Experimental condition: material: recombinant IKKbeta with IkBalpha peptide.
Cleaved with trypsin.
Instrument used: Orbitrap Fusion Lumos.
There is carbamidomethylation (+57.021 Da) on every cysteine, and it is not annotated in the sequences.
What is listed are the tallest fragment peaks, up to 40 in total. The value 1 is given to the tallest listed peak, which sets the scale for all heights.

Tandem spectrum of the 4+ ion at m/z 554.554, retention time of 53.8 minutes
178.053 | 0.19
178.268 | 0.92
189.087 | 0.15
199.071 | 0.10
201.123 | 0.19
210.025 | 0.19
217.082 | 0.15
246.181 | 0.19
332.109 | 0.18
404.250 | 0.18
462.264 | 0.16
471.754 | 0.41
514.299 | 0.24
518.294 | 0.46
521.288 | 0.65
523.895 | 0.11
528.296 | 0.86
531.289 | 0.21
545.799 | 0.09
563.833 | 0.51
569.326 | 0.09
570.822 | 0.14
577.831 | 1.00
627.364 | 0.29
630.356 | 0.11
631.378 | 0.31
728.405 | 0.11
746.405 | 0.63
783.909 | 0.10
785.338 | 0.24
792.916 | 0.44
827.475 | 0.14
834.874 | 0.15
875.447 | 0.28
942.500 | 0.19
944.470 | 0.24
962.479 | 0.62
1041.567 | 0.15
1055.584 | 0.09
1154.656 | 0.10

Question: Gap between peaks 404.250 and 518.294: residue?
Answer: The observed gap, 114.044, agrees with the residue mass of asparagine (N), 114.043.

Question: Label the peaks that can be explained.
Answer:
m/z 246.181: y2+
m/z 404.250: y4+
m/z 518.294: y5+
m/z 631.378: y6+
m/z 746.405: y7+
m/z 875.447: y8+
m/z 962.479: y9+
m/z 728.405: b6+
m/z 827.475: b7+
m/z 942.500: b8+
m/z 471.754: b8++
m/z 1055.584: b9+
m/z 528.296: b9++
m/z 1154.656: b10+
m/z 577.831: b10++
m/z 627.364: b11++
m/z 792.916: b14++
m/z 944.470: y9-H2O+
m/z 783.909: b14-H2O++
m/z 189.087: int SE-CO
m/z 199.071: int SE-H2O
m/z 201.123: int TV
m/z 217.082: int SE
m/z 332.109: int SED

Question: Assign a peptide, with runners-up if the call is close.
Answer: VRQKSEVDIVVSEDLNGTVK
Confidence: 99%

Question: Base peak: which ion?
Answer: m/z 577.831 is due to b10++, that is, the first 10 residues (VRQKSEVDIV), charge 2+.